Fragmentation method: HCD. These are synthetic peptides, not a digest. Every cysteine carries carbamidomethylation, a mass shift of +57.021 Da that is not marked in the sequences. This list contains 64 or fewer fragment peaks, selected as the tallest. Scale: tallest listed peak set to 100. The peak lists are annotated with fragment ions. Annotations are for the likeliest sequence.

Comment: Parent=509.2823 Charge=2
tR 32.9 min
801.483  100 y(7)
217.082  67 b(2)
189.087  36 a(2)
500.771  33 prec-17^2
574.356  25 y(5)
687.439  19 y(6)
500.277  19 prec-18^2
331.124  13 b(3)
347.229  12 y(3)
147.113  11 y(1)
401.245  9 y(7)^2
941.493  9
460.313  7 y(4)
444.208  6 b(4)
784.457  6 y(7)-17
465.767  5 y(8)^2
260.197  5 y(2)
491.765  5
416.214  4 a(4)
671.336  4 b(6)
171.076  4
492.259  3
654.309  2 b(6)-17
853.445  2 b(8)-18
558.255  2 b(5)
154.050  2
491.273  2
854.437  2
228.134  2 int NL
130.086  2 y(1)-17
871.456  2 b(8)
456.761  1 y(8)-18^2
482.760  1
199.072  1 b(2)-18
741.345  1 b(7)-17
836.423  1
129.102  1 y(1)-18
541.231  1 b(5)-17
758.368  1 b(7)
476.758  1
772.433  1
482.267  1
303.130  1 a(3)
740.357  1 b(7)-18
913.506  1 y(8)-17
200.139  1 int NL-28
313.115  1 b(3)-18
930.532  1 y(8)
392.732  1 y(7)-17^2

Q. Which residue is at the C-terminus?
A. Lysine, K.

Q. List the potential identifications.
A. SENLNLSIK - near certain